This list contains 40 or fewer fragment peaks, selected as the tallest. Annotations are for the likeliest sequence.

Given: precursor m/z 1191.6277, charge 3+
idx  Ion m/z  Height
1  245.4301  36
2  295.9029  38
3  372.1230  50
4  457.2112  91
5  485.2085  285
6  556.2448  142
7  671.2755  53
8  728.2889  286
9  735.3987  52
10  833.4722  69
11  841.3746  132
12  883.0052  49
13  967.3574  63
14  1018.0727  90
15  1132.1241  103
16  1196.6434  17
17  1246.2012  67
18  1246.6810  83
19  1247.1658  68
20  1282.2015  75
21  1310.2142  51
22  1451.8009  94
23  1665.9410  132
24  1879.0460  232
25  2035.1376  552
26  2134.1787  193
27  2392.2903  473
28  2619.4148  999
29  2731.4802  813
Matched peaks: 372.1230 (b3), 457.2112 (a4), 485.2085 (b4), 556.2448 (b5), 671.2755 (b6), 728.2889 (b7), 735.3987 (y14++), 833.4722 (y16++), 841.3746 (b8), 883.0052 (y17++), 1018.0727 (y20++), 1132.1241 (y22++), 1196.6434 (y23++), 1246.2012 (y24++), 1310.2142 (y26++), 1451.8009 (y29++), 1665.9410 (y16), 1879.0460 (y18), 2035.1376 (y20), 2134.1787 (y21), 2392.2903 (y23), 2619.4148 (y26)
Proposed peptide: C[Pyro-carbamidomethyl]DLIADGIIGAVEEVGVNVPVVVRLEGNNAELGAK
How sure: possible
Lower-ranked matches: none found

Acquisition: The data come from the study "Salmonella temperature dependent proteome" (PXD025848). Sample source (organism): Salmonella enterica subsp. enterica serovar Typhimurium str. 14028S. Sample conditions: strain: 14028s (NCTC 12023); genotype: wild type; material: whole cell lysate; treatment: growth temperature 20 °C; medium: LB medium. Digest: trypsin. The instrument used was Q Exactive.